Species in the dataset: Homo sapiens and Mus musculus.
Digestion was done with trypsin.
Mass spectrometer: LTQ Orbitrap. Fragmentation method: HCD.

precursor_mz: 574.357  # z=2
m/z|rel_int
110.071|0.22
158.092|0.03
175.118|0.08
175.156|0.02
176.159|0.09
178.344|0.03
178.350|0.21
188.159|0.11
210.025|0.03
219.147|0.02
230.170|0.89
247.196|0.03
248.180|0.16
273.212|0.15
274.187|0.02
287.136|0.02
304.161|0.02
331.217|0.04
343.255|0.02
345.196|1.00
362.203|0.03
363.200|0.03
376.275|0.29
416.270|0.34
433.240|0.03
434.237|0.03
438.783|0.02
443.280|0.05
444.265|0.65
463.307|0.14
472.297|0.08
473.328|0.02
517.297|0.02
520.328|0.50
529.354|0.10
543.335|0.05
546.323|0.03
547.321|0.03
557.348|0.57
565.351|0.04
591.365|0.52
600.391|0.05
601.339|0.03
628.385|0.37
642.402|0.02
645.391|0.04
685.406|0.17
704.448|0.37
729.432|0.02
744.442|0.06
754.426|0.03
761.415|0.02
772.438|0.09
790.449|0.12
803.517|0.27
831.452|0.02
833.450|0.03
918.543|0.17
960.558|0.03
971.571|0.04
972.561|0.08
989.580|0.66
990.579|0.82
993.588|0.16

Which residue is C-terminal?
Residue: lysine (K).

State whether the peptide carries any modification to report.
The answer is yes: a TMT 6/10/11-plex tag on the N-terminus and a TMT 6/10/11-plex tag on K7.

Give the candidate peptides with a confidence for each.
[TMT6plex]-DVLAGSK[TMT6plex] (confidence 99%)

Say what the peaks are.
tag ion 230.170
b1 345.196
y1 376.275
a2 416.270
b2 444.265
y2 463.307
y3 520.328
a3 529.354
b3 557.348
parent-H2O(2+) 565.351
y4 591.365
a4 600.391
b4 628.385
b5 685.406
y5 704.448
a6 744.442
b6-H2O 754.426
b6 772.438
y6 803.517

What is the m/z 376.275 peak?
The identity of the m/z 376.275 peak is y1: the last residue (K), charge 1+.

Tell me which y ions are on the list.
y1, y2, y3, y4, y5 and y6.

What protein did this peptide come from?
Choline dehydrogenase, mitochondrial (CHDH, Q8NE62, Homo sapiens), residues 76 to 82.

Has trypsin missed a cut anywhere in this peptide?
Missed cleavages: none.